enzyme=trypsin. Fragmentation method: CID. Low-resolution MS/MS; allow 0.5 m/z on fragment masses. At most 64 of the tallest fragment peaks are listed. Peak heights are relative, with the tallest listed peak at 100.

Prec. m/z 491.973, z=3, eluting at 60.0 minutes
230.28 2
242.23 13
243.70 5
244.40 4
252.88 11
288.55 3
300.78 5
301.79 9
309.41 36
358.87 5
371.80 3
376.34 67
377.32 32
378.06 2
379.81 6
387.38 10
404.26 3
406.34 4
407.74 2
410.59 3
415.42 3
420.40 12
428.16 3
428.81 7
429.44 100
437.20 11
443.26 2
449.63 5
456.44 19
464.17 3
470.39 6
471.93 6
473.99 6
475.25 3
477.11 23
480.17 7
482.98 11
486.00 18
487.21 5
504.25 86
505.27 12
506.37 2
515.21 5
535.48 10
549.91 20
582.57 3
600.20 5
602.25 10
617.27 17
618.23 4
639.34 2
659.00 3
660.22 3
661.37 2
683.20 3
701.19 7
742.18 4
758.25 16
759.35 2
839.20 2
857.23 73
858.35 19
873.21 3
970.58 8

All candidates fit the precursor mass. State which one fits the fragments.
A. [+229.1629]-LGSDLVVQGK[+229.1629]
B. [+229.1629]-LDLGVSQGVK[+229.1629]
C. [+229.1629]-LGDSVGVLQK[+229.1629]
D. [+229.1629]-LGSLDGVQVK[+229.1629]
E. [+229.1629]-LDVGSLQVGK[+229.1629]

Select C ([+229.1629]-LGDSVGVLQK[+229.1629]).

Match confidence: 99%
Peak assignments:
b(7)(2+): 429.44
y(2): 504.25
b(7): 857.23
y(1): 376.34
y(3)(2+): 309.41
b(9)(2+): 549.91
b(7) iso1: 858.35
y(3): 617.27
b(6): 758.25
b(7)-H2O(2+): 420.40
y(2) iso1: 505.27
y(6)(2+): 437.20
y(2)(2+): 252.88
y(5)(2+): 387.38
b(4): 602.25
b(4)(2+): 301.79
b(8): 970.58
y(7)(2+): 480.17
b(5): 701.19
b(3): 515.21
y(3) iso1: 618.23
b(6) iso1: 759.35